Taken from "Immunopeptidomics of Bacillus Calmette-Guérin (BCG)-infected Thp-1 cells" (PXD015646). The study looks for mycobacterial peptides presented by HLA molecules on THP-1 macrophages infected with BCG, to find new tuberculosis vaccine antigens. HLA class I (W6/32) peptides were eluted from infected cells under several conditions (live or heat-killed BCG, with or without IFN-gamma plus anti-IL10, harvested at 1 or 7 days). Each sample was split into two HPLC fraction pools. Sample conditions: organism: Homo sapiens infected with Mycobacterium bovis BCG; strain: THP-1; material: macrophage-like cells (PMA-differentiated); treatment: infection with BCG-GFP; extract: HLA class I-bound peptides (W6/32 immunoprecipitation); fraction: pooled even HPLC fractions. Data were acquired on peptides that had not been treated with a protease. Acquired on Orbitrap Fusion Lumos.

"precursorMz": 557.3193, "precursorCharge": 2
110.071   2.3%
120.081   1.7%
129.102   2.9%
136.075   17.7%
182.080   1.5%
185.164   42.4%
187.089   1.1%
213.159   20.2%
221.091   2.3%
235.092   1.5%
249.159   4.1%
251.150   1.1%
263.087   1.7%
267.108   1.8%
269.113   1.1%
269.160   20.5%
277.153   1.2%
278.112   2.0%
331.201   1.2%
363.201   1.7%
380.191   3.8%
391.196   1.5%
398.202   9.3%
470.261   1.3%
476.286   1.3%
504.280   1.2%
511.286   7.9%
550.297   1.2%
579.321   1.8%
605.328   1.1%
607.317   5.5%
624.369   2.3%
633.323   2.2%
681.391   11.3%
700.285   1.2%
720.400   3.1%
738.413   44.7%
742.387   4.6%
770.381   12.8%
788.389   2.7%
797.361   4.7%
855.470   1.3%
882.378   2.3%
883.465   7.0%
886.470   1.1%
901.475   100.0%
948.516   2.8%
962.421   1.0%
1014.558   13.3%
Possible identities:
* VLYGGLLEHL | very strong
Formula: C53H84N12O14
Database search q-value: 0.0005
Observed mass: 1112.624 Da
Order taken from the database: H9-L10
Fragment assignments:
269.160: y2
398.202: y3
511.286: y4
624.369: y5
681.391: y6
738.413: y7
901.475: y8
1014.558: y9
213.159: b2
251.150: y2-H2O
380.191: y3-H2O
720.400: y7-H2O
883.465: y8-H2O
185.164: a2
221.091: internal YG
249.159: internal LY-CO
267.108: internal EH
277.153: internal LY
278.112: internal YGG
391.196: internal LYGG
110.071: Imm-H
136.075: Imm-Y